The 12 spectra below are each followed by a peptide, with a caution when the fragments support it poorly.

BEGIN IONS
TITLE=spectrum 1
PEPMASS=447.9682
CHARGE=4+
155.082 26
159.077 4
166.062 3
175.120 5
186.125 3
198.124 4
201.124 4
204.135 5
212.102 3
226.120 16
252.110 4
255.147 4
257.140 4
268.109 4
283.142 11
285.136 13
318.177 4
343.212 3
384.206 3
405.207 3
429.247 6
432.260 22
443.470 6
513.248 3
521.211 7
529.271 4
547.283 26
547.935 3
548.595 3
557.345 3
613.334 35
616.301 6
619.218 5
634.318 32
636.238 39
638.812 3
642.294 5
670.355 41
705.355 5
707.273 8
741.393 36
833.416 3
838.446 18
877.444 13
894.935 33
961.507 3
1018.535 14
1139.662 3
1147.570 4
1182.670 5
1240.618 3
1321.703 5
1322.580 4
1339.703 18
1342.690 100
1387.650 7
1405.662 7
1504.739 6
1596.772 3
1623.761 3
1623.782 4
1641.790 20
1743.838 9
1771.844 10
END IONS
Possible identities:
1) FHVEEEGKGK[Carbamidomethyl]DASGNK (prob. 45%)
2) FHVEEEGKGKDASGNK[Carbamidomethyl] (prob. 15%)
3) FHVEEEGKGKD[Carbamidomethyl]ASGNK (prob. 10%)
Ion assignments for the leading candidate: 318.177 (y(3)), 405.207 (y(4)), 833.416 (y(8)), 961.507 (y(9)), 1018.535 (y(10)), 1147.570 (y(11)), 638.812 (y(12)++), 1405.662 (y(13)), 1504.739 (y(14)), 1641.790 (y(15)), 547.935 (y(15)+++), 285.136 (b(2)), 384.206 (b(3)), 513.248 (b(4)), 642.294 (b(5)), 1387.650 (y(13)-H2O), 1623.782 (y(15)-H2O), 257.140 (a(2)), 443.470 (precursor-H2O++++), 894.935 (precursor++)

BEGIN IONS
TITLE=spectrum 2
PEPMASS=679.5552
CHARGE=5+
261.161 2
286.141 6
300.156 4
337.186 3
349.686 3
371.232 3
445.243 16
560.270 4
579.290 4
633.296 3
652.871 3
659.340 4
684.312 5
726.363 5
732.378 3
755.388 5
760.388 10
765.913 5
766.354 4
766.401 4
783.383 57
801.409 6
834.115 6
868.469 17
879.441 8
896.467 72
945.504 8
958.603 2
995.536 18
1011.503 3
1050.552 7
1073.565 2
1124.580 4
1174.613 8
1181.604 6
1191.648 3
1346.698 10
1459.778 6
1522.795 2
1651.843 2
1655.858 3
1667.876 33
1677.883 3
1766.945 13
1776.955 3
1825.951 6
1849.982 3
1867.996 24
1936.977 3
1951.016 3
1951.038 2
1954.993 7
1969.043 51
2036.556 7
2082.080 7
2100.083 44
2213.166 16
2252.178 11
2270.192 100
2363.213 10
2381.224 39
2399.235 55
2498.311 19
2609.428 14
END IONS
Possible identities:
1) VIHDNFGIVEGLMTTVHAITATQK[Carbamidomethyl]TVDGPSGK (prob. 75%)
Ion assignments: 445.243 (y(5)), 560.270 (y(6)), 659.340 (y(7)), 760.388 (y(8)), 945.504 (y(9)), 1073.565 (y(10)), 1174.613 (y(11)), 1346.698 (y(13)), 1459.778 (y(14)), 765.913 (y(15)++), 1667.876 (y(16)), 1766.945 (y(17)), 1867.996 (y(18)), 1969.043 (y(19)), 2100.083 (y(20)), 1050.552 (y(20)++), 2213.166 (y(21)), 2270.192 (y(22)), 2399.235 (y(23)), 2498.311 (y(24)), 579.290 (b(5)), 726.363 (b(6)), 783.383 (b(7)), 896.467 (b(8)), 995.536 (b(9)), 1124.580 (b(10)), 1181.604 (b(11)), 1849.982 (y(18)-H2O), 1951.038 (y(19)-H2O), 2082.080 (y(20)-H2O), 2252.178 (y(22)-H2O), 2381.224 (y(23)-H2O), 766.354 (b(7)-NH3), 879.441 (b(8)-NH3), 755.388 (a(7)), 868.469 (a(8)), 286.141 (VEG internal), 300.156 (EGL internal)

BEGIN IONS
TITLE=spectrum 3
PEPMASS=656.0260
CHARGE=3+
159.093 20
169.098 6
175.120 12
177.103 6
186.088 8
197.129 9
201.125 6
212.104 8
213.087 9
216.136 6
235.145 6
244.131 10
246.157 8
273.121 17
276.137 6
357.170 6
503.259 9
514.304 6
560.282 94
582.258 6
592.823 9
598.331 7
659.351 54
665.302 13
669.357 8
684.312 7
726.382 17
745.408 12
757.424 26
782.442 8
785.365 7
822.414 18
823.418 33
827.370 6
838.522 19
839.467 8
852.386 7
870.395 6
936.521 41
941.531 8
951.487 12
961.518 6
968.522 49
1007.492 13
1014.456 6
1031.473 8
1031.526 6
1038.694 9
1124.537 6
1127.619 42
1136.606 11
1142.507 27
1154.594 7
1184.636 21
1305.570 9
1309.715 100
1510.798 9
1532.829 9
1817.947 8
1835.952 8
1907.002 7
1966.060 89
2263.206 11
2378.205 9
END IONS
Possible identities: none found

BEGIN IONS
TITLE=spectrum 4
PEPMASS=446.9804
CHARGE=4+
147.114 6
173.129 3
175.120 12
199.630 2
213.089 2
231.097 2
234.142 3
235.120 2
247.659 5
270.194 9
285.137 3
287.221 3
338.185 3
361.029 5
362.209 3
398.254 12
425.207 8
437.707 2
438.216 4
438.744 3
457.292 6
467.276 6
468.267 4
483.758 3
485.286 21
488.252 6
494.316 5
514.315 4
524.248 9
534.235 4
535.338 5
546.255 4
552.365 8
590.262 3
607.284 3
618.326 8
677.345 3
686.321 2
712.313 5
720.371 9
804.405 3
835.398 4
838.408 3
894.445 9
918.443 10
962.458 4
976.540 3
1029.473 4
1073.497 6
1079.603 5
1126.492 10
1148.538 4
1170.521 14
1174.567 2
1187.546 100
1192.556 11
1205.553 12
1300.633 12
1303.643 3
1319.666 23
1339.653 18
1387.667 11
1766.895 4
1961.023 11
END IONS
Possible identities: no peptide assigned

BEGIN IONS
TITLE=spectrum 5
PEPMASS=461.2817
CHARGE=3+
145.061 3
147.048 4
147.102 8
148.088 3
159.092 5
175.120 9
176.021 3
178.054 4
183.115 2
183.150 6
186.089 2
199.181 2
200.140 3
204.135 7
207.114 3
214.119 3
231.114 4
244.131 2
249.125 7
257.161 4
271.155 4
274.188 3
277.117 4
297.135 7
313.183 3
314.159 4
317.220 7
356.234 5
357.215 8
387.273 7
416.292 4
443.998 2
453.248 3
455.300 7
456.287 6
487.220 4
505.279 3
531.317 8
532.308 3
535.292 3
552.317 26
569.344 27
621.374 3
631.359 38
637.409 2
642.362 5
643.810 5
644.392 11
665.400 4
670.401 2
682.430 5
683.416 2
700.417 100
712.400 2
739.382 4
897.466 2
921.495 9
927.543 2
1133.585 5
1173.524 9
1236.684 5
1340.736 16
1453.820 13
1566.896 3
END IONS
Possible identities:
1) KQVVNIPS[Dehydrated]FIVR (prob. 65%)
Ion assignments: 175.120 (y(1)), 274.188 (y(2)), 387.273 (y(3)), 700.417 (y(6)), 927.543 (y(8)), 257.161 (b(2)), 356.234 (b(3)), 455.300 (b(4)), 569.344 (b(5)), 682.430 (b(6)), 552.317 (b(5)-NH3), 665.400 (b(6)-NH3), 214.119 (VN internal)

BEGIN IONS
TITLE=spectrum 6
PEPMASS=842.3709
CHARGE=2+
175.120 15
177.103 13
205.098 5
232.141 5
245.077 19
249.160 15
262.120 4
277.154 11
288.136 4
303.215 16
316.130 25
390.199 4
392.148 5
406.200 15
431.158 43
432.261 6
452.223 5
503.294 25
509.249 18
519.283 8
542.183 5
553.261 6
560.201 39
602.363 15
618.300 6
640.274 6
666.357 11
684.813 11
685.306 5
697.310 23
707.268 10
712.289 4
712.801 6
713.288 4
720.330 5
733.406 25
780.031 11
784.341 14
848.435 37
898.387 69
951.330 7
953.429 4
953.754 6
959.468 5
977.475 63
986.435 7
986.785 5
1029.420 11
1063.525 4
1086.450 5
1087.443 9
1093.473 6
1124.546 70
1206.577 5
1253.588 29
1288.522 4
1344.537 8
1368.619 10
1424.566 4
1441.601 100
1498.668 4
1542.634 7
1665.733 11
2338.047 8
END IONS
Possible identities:
1) FN[Ammonia-loss]ADEFEDMVAEKR (prob. 70%)
Ion assignments: 175.120 (y(1)), 303.215 (y(2)), 432.261 (y(3)), 503.294 (y(4)), 602.363 (y(5)), 733.406 (y(6)), 848.435 (y(7)), 977.475 (y(8)), 1124.546 (y(9)), 1253.588 (y(10)), 1368.619 (y(11)), 684.813 (y(11)++), 720.330 (y(12)++), 316.130 (b(3)), 431.158 (b(4)), 560.201 (b(5)), 707.268 (b(6)), 959.468 (y(8)-H2O), 288.136 (a(3)), 245.077 (DE internal), 392.148 (DEF internal)

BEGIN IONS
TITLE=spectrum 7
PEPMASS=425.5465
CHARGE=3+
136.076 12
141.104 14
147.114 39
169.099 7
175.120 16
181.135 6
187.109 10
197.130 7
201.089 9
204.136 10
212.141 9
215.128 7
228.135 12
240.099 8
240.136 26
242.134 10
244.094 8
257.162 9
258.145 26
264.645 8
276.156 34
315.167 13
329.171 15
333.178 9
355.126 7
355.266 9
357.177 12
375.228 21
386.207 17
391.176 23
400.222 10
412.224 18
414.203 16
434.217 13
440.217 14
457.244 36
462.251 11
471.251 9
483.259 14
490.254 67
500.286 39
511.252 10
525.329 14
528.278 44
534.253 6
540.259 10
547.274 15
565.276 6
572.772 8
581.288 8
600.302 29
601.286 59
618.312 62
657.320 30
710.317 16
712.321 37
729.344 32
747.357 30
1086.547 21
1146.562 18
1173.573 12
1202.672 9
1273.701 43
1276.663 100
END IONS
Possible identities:
1) [Carbamidomethyl]-AKEAAEQDVEK (prob. 70%)
2) AK[Carbamidomethyl]EAAEQDVEK (prob. 15%)
Organism: Homo sapiens
Ion assignments for the leading candidate: 147.114 (y(1)), 276.156 (y(2)), 375.228 (y(3)), 490.254 (y(4)), 618.312 (y(5)), 747.357 (y(6)), 1146.562 (y(10)), 257.162 (b(2)), 386.207 (b(3)), 457.244 (b(4)), 528.278 (b(5)), 264.645 (b(5)++), 657.320 (b(6)), 329.171 (b(6)++), 258.145 (y(2)-H2O), 600.302 (y(5)-H2O), 601.286 (y(5)-NH3), 729.344 (y(6)-H2O), 565.276 (y(10)-NH3++), 240.136 (b(2)-NH3), 440.217 (b(4)-NH3), 511.252 (b(5)-NH3), 500.286 (a(5)), 201.089 (EA internal), 244.094 (QD internal), 400.222 (KEAA internal)

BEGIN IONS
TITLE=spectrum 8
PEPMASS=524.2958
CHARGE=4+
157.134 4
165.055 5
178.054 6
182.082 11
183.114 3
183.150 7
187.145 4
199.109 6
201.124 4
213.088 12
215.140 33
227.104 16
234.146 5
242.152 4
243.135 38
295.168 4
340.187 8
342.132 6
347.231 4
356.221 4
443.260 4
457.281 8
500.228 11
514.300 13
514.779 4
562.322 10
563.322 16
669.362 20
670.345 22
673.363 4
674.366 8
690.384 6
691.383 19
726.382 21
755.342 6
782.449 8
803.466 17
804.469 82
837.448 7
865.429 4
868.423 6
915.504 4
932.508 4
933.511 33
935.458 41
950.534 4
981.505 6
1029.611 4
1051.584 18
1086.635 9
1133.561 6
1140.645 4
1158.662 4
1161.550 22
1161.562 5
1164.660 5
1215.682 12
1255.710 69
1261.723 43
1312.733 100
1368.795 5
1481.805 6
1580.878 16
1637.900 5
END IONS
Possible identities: unassigned

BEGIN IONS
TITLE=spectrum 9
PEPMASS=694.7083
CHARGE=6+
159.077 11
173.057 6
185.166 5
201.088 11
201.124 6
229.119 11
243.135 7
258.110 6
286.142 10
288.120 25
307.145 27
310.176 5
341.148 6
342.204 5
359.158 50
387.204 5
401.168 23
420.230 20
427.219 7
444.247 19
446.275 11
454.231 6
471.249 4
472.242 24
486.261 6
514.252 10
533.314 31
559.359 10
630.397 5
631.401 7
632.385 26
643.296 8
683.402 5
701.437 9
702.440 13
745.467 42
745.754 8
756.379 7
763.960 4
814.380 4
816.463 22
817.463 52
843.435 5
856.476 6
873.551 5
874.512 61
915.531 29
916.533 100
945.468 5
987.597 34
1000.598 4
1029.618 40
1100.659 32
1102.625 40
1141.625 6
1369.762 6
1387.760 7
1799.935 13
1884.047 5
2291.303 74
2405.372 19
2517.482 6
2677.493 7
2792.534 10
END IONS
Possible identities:
1) KDGNASGTTLLEALDC[Carbamidomethyl]ILPPTRPTDK[Carbamidomethyl]PLRLPLQDVYK (prob. 25%)
2) KDGNASGTTLLEALDC[Carbamidomethyl]ILPPTRPTDKPLRLPLQD[Carbamidomethyl]VYK (prob. 5%)
Ion assignments for the leading candidate: 310.176 (y(2)), 763.960 (y(12)++), 2291.303 (y(19)), 2517.482 (y(21)), 2677.493 (y(22)), 2792.534 (y(23)), 945.468 (b(10)), 1387.760 (y(23)-H2O++), 814.380 (b(9)-H2O)

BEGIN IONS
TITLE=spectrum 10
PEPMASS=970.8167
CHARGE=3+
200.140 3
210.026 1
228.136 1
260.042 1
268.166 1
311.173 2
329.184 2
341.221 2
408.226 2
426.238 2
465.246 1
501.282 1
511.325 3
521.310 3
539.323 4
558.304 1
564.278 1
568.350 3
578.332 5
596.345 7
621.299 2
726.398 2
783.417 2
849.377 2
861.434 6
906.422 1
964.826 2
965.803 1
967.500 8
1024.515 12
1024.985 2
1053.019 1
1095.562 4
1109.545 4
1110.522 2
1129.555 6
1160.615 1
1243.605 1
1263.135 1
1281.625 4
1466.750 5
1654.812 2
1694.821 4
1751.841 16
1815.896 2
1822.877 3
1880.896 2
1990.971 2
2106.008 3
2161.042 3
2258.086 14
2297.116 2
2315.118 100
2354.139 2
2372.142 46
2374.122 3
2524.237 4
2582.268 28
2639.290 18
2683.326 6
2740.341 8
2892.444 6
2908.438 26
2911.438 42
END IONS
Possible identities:
1) FYGPAGPYGIFAGRDASRGLATFC[Carbamidomethyl]LDK via the M+3 peak (prob. 45%)
Ion assignments: 967.500 (y(8)), 1024.515 (y(9)), 1109.545 (y(20)++), 2315.118 (y(21)), 2372.142 (y(22)), 2297.116 (y(21)-H2O), 2354.139 (y(22)-H2O)

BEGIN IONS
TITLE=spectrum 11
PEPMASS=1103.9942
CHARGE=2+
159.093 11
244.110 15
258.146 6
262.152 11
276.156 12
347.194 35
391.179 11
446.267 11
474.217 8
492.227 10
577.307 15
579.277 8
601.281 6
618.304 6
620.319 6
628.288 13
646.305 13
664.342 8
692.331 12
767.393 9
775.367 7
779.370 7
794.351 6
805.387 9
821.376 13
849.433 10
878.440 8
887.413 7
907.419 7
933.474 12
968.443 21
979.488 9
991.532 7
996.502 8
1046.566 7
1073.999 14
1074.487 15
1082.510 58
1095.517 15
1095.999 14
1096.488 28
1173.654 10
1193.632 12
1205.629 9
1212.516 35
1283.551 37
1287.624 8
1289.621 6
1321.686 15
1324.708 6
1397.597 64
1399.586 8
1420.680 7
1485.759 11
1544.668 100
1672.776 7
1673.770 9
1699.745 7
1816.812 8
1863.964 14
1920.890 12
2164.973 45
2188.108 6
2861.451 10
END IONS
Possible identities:
1) WGFTK[Carbamyl]FNADEFEDMVAEK (prob. 90%)
Modified residues: carbamylation on K5 | Formula: C100H139N23O32S | Monoisotopic mass: 2205.9677 Da | Error: +2.8 ppm | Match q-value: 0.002 | Organism: Homo sapiens | Stretches of unproven order: W1-G2, D9-E10, E17-K18
Ion assignments: 276.156 (y(2)), 347.194 (y(3)), 446.267 (y(4)), 577.307 (y(5)), 692.331 (y(6)), 821.376 (y(7)), 968.443 (y(8)), 1212.516 (y(10)), 1283.551 (y(11)), 1397.597 (y(12)), 1544.668 (y(13)), 1816.812 (y(15)), 244.110 (b(2)), 391.179 (b(3)), 492.227 (b(4)), 258.146 (y(2)-H2O), 474.217 (b(4)-H2O), 646.305 (b(5)-NH3), 907.419 (b(7)-NH3), 159.093 (imm W)

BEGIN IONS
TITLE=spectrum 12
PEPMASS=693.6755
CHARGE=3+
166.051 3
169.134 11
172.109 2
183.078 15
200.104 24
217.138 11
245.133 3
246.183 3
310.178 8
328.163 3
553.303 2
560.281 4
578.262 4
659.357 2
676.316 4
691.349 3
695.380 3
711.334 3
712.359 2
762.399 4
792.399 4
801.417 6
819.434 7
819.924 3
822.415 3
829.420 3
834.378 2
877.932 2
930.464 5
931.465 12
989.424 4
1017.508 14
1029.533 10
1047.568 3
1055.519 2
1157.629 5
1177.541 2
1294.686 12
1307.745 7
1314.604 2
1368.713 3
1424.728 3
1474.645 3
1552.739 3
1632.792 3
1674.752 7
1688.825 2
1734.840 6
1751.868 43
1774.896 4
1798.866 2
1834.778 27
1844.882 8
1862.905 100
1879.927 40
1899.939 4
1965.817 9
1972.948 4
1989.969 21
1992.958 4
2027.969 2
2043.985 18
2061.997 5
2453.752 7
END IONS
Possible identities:
1) AQQN[Deamidated]NVEHKVETFSGVYK (prob. 45%)
2) AQQNN[Deamidated]VEHKVETFSGVYK (prob. 35%)
Ion assignments for the leading candidate: 310.178 (y(2)), 553.303 (y(5)), 801.417 (y(7)), 930.464 (y(8)), 1029.533 (y(9)), 1157.629 (y(10)), 1294.686 (y(11)), 1751.868 (y(15)), 1879.927 (y(16)), 200.104 (b(2)), 328.163 (b(3)), 1734.840 (y(15)-NH3), 1862.905 (y(16)-NH3), 931.465 (y(16)-H2O++), 1989.969 (y(17)-H2O), 183.078 (b(2)-NH3), 172.109 (a(2))

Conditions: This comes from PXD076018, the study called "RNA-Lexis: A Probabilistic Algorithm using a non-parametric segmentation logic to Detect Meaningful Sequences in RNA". This sample is of Homo sapiens origin. Enzyme: trypsin. The experiment used Orbitrap Exploris 480 as its mass spectrometer. Peaks come from MaxQuant's processed lists, in which most multiply charged fragments are given as 1+.